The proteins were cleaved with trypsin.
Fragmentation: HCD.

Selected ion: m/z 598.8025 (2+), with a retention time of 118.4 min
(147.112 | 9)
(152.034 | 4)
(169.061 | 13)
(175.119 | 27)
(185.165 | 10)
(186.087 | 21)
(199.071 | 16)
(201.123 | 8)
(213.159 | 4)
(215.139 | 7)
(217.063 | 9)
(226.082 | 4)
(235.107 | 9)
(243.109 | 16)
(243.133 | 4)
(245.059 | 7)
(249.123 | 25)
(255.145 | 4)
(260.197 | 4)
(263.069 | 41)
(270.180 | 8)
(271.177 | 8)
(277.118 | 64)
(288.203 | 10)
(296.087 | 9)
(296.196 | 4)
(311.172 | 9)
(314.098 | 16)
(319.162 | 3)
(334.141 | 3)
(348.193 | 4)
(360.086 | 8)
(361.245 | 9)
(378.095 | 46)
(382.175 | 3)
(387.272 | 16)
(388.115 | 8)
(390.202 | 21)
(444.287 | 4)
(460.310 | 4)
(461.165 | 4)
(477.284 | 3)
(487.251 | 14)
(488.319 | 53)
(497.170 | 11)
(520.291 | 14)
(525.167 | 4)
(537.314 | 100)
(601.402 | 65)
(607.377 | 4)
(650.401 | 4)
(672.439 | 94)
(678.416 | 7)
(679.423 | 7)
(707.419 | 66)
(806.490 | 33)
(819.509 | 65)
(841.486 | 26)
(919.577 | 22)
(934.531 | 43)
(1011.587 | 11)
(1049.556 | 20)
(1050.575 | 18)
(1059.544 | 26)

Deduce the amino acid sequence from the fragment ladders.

The precursor at m/z 598.8025, charge 2+, has a neutral mass of 1195.590 Da.

Stepping through the y ions from the C-terminus, beginning from water plus a proton (19.018):
y1 175.119: +156.101 = R
y2 288.203: +113.084 = L/I
y3 387.272: +99.069 = V
y4 488.319: +101.047 = T
y5 601.402: +113.083 = L/I
y6 672.439: +71.037 = A
y7 819.509: +147.070 = F
y8 934.531: +115.022 = D
y9 1049.556: +115.025 = D
The last y ion falls 147.04 short of MH+, which corresponds to M(+15.99)

b series from the N-terminal end, starting value H+ (1.007):
b2 263.069: +262.062 = possibly D + M(+15.99), or M + M
b3 378.095: +115.026 = D
b4 525.167: +147.072 = F

Match = M[Oxidation]DDFALTVLR, mass (calc.) = 1195.591 Da. Note that the steps do not separate L from I.

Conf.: 99%
Matched peaks: 175.119 = y1 | 185.165 = VL-CO internal | 199.071 = b2-CH4SO | 201.123 = TV internal | 213.159 = VL internal | 215.139 = LT internal | 245.059 = b2-H2O | 263.069 = b2 | 271.177 = y2-NH3 | 288.203 = y2 | 314.098 = b3-CH4SO | 334.141 = DFA internal | 360.086 = b3-H2O | 378.095 = b3 | 387.272 = y3 | 461.165 = b4-CH4SO | 488.319 = y4 | 497.170 = a4 | 525.167 = b4 | 601.402 = y5 | 672.439 = y6 | 819.509 = y7 | 934.531 = y8 | 1049.556 = y9
Another precursor seems to contribute: FELVGIPPAPR/2 at m/z 598.35, with 277.118 = b2 | 390.202 = b3 | 537.314 = y5 | 650.401 = y6 | 707.419 = y7 | 806.490 = y8 | 919.577 = y9